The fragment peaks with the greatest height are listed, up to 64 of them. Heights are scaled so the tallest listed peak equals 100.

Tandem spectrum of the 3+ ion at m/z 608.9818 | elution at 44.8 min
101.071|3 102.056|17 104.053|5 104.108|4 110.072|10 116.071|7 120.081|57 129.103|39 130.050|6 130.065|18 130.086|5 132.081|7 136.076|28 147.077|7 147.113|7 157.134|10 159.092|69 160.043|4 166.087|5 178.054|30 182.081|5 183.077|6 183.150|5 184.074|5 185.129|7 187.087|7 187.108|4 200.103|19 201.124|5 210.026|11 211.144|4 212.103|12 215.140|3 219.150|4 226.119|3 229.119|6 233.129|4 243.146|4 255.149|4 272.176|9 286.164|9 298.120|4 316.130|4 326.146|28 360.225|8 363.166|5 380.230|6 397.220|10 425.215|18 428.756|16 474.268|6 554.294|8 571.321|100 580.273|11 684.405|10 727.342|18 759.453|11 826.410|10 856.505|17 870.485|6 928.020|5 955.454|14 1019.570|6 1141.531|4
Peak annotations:
| m/z | ion |
|---|---|
| 147.113 | y(1) |
| 360.225 | y(3) |
| 474.268 | y(4) |
| 571.321 | y(5) |
| 286.164 | y(5)(2+) |
| 684.405 | y(6) |
| 870.485 | y(7) |
| 243.146 | b(2) |
| 580.273 | b(5) |
| 727.342 | b(6) |
| 826.410 | b(7) |
| 955.454 | b(8) |
| 1141.531 | b(9) |
| 129.103 | y(1)-18 |
| 130.086 | y(1)-17 |
| 554.294 | y(5)-17 |
| 226.119 | b(2)-17 |
| 200.103 | b(4)-18(2+) |
| 183.150 | int. IP-28 |
| 201.124 | int. VE-28 |
| 211.144 | int. IP |
| 212.103 | int. PN |
| 229.119 | int. VE |
| 298.120 | int. EW-18 |
| 316.130 | int. EW |
| 326.146 | int. PNN |
| 425.215 | int. PNNV |
| 102.056 | imm E |
| 120.081 | imm F |
| 136.076 | imm Y |
| 159.092 | imm W |
Peptide matches: {"KNSSYFVEWIPNNVK": "very strong"}
Modified residues: none; Elemental formula: C85H125N21O24; Calculated monoisotopic mass: 1823.9206 Da; Error: +1.6 ppm; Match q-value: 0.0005; Observed mass: 1823.924 Da; Specificity: one end was not made by the enzyme; Residues whose order the peaks leave open: K1-N2, S3-Y5, N13-V14

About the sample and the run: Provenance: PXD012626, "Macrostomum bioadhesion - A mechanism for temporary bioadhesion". Sample origin: Macrostomum lignano. Digested with Lys-N. Acquisition: HCD on Q Exactive.